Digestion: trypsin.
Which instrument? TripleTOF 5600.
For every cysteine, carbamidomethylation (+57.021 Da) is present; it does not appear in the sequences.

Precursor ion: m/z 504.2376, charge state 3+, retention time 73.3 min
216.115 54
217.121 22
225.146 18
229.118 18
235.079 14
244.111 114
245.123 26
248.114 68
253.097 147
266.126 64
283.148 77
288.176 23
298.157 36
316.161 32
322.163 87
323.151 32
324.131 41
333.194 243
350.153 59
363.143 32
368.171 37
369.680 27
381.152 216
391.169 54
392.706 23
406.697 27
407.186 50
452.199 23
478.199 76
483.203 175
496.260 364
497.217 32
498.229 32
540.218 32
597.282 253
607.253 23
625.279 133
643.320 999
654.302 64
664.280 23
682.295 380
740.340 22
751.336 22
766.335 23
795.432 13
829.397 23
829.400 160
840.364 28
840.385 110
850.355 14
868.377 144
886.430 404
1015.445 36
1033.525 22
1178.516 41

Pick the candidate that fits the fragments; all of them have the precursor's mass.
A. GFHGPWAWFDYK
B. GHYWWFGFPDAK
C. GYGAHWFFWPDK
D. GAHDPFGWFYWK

Best fit: D
Matched b and y ions stand at 1 for A, 1 for B, 1 for C and 14 for D.

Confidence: 99%
Interpreted peaks: 216.12 = int(GW-CO), 244.11 = int(GW), 248.11 = b(3)-H2O, 266.13 = b(3), 316.16 = y(2)-NH3, 322.16 = y(4) 2+, 324.13 = int(AHD), 333.19 = y(2), 350.15 = int(YW), 363.14 = b(4)-H2O, 381.15 = b(4), 406.70 = y(5)-NH3 2+, 478.20 = b(5), 496.26 = y(3), 497.22 = int(WFY), 498.23 = parent-H2O 3+, 597.28 = a(6), 607.25 = b(6)-H2O, 625.28 = b(6), 643.32 = y(4), 654.30 = a(7), 664.28 = b(7)-H2O, 682.30 = b(7), 829.40 = y(5), 840.39 = a(8), 850.36 = b(8)-H2O, 868.38 = b(8), 886.43 = y(6), 1015.45 = b(9), 1178.52 = b(10)